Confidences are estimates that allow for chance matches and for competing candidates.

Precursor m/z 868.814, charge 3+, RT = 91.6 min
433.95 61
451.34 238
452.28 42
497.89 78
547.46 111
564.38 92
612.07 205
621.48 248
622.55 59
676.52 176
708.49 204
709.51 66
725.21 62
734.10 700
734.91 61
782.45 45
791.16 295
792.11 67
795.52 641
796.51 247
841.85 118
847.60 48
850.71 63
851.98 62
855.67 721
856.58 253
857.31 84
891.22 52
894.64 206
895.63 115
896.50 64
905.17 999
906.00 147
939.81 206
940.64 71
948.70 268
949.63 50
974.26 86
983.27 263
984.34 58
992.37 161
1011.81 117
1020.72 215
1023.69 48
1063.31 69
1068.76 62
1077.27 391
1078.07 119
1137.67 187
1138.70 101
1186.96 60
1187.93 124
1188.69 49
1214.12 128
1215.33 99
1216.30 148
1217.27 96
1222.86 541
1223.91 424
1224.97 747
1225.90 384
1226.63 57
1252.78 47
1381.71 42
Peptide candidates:
- [TMTpro]-K[TMTpro]EQVEEDNEVSSGLK[TMTpro] picked at isotope +1 90%
Theoretical neutral mass: 2602.4272 Da | Share of listed intensity explained: 67% | Cleavages seen: 12 of 14 | From protein: Golgin subfamily B member 1 (GOLGB1, Q14789) | Observed mass: 2603.420 Da (M+1 peak) | Stretches of unproven order: K1-E2, V4-E5
Fragment annotation:
433.95 61 b2 2+
451.34 238 y1
452.28 42 y1 isotope
497.89 78 b3 2+
547.46 111 b4 2+ or y2-NH3
564.38 92 y2
612.07 205 b5 2+
621.48 248 y3
622.55 59 y3 isotope
676.52 176 b6 2+
708.49 204 y4
709.51 66 ?
725.21 62 ?
734.10 700 b7 2+
734.91 61 ?
782.45 45 ?
791.16 295 b8 2+
792.11 67 ?
795.52 641 y5
796.51 247 y5 isotope
841.85 118 ?
847.60 48 ?
850.71 63 ?
851.98 62 ?
855.67 721 b9 2+
856.58 253 ?
857.31 84 ?
891.22 52 ?
894.64 206 y6
895.63 115 y6 isotope
896.50 64 ?
905.17 999 b10 2+
906.00 147 ?
939.81 206 ?
940.64 71 ?
948.70 268 b11 2+
949.63 50 ?
974.26 86 ?
983.27 263 b12-H2O 2+
984.34 58 ?
992.37 161 b12 2+
1011.81 117 ?
1020.72 215 b13 2+
1023.69 48 y7
1063.31 69 ?
1068.76 62 ?
1077.27 391 b14 2+
1078.07 119 ?
1137.67 187 y8
1138.70 101 y8 isotope
1186.96 60 ?
1187.93 124 ?
1188.69 49 ?
1214.12 128 ?
1215.33 99 ?
1216.30 148 ?
1217.27 96 ?
1222.86 541 b5
1223.91 424 b5 isotope
1224.97 747 ?
1225.90 384 ?
1226.63 57 ?
1252.78 47 y9
1381.71 42 y10

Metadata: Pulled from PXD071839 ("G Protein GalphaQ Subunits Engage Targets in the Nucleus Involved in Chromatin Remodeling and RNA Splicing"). Taxonomy: Homo sapiens. Conditions of this sample: strain: HEK293A; material: cells; extract: streptavidin pulldown of biotinylated proteins; multiplexed conditions: Galphaq(Q209L)-TurboID, Galphaq(wild type)-TurboID, TurboID-CaaX control. Digest: trypsin. Data were collected with CID fragmentation on Orbitrap Fusion. Low-resolution MS/MS; allow 0.5 m/z on fragment masses.